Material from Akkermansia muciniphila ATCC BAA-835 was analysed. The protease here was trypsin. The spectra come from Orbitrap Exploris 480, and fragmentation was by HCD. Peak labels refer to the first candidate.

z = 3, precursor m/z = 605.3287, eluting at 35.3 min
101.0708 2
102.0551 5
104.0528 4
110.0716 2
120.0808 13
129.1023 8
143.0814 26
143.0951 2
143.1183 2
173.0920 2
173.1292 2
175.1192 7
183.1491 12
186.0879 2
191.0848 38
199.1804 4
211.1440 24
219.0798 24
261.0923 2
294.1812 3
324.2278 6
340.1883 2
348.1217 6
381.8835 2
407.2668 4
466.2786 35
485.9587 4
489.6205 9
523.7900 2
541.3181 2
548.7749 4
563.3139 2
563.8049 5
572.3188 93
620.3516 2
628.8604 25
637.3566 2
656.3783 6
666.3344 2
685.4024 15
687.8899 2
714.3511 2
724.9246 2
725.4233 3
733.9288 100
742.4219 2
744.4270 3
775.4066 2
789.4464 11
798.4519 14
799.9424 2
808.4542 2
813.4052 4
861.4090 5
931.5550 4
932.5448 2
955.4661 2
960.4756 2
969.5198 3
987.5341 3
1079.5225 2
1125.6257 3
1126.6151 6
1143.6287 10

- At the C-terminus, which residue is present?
  Arginine, symbol R.

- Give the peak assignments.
  175.1192 -> y1 +R; 931.5550 -> y8; 466.2786 -> y8 2+; 523.7900 -> y9 2+ +D; 1143.6287 -> y10 +P; 572.3188 -> y10 2+; 628.8604 -> y11 2+ +I; 685.4024 -> y12 2+ +L; 733.9288 -> y13 2+ +P; 489.6205 -> y13 3+; 798.4519 -> y14 2+ +E; 219.0798 -> b2 +SM; 348.1217 -> b3 +E; 1125.6257 -> y10-H2O; 563.3139 -> y10-H2O 2+; 563.8049 -> y10-NH3 2+; 620.3516 -> y11-NH3 2+; 724.9246 -> y13-H2O 2+; 789.4464 -> y14-H2O 2+; 191.0848 -> a2; 183.1491 -> internal PL-CO; 211.1440 -> internal PL; 261.0923 -> internal ME; 324.2278 -> internal PLI; 340.1883 -> internal EPL; 102.0551 -> imm E; 104.0528 -> imm M; 725.4233 -> y13-H2O 2+ 13C

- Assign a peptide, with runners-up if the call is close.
  SMEPLIPDGSLVIMRR (confidence 99%)